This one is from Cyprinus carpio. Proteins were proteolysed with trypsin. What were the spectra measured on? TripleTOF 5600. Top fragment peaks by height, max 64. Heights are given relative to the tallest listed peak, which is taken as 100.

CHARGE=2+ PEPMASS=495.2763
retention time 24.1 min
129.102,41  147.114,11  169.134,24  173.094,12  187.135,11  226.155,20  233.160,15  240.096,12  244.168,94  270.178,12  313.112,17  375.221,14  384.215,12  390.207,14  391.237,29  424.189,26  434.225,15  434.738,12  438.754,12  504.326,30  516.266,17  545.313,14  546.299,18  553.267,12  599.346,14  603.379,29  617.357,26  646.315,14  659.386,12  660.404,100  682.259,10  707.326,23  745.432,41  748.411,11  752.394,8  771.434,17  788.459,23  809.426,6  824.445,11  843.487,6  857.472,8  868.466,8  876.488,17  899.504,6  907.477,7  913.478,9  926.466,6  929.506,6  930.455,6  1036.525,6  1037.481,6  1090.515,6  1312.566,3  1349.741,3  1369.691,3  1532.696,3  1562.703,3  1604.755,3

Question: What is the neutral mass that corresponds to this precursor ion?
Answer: Take the m/z, subtract 1.00728, multiply what remains by 2, and you get 988.538 Da.

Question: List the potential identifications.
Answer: SNQGVLFPK [secure, 99%]

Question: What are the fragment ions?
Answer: 129.102: y(1)-H2O | 147.114: y(1) | 226.155: y(2)-H2O | 244.168: y(2) | 313.112: b(3)-NH3 | 391.237: y(3) | 504.326: y(4) | 603.379: y(5) | 660.404: y(6) | 771.434: y(7)-NH3 | 788.459: y(7)

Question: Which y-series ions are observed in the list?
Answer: y1, y2, y3, y4, y5, y6 and y7.

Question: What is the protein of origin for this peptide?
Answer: Fructose-bisphosphate aldolase (A0A8C1Y4G2), residues 132 to 140 (not unique: other genes encoding it, 5).